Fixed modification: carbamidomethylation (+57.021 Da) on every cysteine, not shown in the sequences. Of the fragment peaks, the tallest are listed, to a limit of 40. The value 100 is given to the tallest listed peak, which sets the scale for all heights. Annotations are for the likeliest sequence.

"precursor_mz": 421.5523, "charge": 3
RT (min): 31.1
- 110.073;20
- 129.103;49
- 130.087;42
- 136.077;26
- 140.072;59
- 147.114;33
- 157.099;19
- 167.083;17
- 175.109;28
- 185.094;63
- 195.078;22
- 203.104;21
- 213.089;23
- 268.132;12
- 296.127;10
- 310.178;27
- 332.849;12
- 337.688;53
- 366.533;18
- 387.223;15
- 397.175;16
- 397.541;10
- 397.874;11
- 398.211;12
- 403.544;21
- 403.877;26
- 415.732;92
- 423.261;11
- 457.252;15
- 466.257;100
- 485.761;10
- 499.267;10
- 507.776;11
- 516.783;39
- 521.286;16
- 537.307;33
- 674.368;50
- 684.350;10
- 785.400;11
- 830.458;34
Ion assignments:
mz,ion
110.073,H immonium
129.103,y1-H2O+
130.087,y1-NH3+
136.077,Y immonium
147.114,y1+
157.099,internal GV
203.104,a2+
213.089,b2-H2O+
310.178,y2+
337.688,y5++
387.223,y6++
415.732,y7++
423.261,y3+
457.252,y8-H2O++
466.257,y8++
507.776,y9-H2O++
516.783,y9++
537.307,y4+
674.368,y5+
830.458,y7+
Proposed peptides:
1. ETTTGVHNLYK	99%
Mods: none | Matched intensity: 64% | Bonds covered: 9 of 10 | From protein: Adenosylhomocysteinase (AHCY, P23526) | Position in protein: 156-166 | Taxon: Homo sapiens | Precursor neutral mass: 1261.635 Da

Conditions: The sample was taken from Homo sapiens. Fragmented using HCD.